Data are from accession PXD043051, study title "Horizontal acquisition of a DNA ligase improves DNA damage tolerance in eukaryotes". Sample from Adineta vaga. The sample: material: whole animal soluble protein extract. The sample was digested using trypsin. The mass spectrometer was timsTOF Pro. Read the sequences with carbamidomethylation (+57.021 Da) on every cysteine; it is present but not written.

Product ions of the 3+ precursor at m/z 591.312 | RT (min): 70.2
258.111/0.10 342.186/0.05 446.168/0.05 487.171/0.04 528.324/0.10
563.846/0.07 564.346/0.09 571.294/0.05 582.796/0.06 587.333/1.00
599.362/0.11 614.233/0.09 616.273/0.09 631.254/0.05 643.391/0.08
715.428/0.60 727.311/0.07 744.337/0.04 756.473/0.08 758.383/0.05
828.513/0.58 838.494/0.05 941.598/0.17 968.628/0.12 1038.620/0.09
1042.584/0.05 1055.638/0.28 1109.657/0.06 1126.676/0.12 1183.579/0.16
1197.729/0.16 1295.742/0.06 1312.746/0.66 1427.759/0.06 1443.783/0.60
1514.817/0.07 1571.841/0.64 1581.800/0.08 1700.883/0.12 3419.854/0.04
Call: AEGAMDAANLLKPMLAR (99%)
Formula: C75H130N22O23S2
Matched intensity: 78%
Cleavages seen: 12 of 16
Measured neutral mass: 1770.914 Da
Order taken from the database: P13-R17
Peak identities:
| m/z | ion |
|---|---|
| 587.333 | y5 |
| 715.428 | y6 |
| 828.513 | y7 |
| 941.598 | y8 |
| 1055.638 | y9 |
| 528.324 | y9²⁺ |
| 1126.676 | y10 |
| 563.846 | y10²⁺ |
| 599.362 | y11²⁺ |
| 1312.746 | y12 |
| 1443.783 | y13 |
| 1514.817 | y14 |
| 1571.841 | y15 |
| 1700.883 | y16 |
| 258.111 | b3 |
| 1038.620 | y9-NH3 |
| 1109.657 | y10-NH3 |
| 342.186 | internal PML |
| 564.346 | y10²⁺ iso1 |